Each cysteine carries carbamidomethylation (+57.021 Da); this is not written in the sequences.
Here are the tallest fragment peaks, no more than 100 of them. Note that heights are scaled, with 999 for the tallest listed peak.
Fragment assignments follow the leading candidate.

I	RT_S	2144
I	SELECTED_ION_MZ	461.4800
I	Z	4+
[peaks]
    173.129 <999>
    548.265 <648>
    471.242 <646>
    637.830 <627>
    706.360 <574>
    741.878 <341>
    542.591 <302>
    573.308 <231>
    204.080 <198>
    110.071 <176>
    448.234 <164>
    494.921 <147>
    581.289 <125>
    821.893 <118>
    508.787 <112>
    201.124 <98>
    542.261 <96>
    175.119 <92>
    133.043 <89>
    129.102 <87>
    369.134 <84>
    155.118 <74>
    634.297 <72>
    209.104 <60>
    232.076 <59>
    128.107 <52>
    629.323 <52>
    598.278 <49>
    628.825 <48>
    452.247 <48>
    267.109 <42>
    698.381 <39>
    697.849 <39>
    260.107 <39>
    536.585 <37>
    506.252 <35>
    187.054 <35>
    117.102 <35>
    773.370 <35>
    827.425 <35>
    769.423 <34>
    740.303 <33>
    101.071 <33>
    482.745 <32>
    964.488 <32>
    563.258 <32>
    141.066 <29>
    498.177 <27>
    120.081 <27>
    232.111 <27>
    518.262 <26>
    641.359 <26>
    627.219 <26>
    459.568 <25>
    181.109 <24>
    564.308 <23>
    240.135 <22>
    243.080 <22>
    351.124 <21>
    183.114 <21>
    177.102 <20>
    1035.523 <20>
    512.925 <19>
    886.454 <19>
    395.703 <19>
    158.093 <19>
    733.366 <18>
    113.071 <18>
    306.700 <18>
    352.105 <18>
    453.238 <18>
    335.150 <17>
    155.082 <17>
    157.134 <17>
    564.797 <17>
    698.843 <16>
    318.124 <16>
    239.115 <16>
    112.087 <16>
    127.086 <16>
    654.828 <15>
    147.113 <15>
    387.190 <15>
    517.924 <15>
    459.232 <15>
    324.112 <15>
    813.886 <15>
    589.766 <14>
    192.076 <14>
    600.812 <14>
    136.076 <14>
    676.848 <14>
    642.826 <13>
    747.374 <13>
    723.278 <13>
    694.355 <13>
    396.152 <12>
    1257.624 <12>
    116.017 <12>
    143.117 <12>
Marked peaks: 173.129: a2; 548.265: y13^3; 471.242: y11^3; 637.830: y10^2; 706.360: y11^2; 741.878: y12^2; 573.308: y9^2; 204.080: int. CA-28; 110.071: imm H; 448.234: y3; 494.921: y12^3; 581.289: y14^3; 821.893: y13^2; 508.787: y8^2; 201.124: b2; 175.119: y1; 133.043: imm C(cam); 369.134: int. CAH; 634.297: y5; 209.104: int. AH; 232.076: int. CA; 629.323: y10-17^2; 628.825: y10-18^2; 452.247: y7^2; 267.109: int. HE; 697.849: y11-17^2; 260.107: int. VC; 773.370: y6-17; 563.258: y4; 498.177: int. CAHE; 232.111: int. VC-28; 181.109: int. AH-28; 564.308: y9-18^2; 183.114: b2-18; 886.454: y7-17; 395.703: y6^2; 158.093: y1-17; 733.366: y12-17^2; 335.150: y2; 564.797: y9-17^2; 318.124: y2-17; 239.115: int. HE-28; 112.087: imm R-17; 387.190: y6-17^2; 396.152: int. HEE; 1257.624: y10-17
Possible peptides:
1. TVCAHEELLRADLCR - near certain, 99%
PTMs: only the fixed ones | Monoisotopic mass: 1841.8876 Da | Explained intensity: 79% | Bond coverage: 14 of 14 | Stretches of unproven order: none

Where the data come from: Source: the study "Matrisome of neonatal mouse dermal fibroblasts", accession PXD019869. Species of origin: Mus musculus. Experimental condition: material: extracellular matrix deposited by neonatal dermal fibroblasts; genotype: Spag17 heterozygous; extract: decellularized matrix, urea solubilized, deglycosylated, Lys-C/trypsin digest. Peptides were generated by digestion with trypsin. Note that the instrument was LTQ Orbitrap Velos.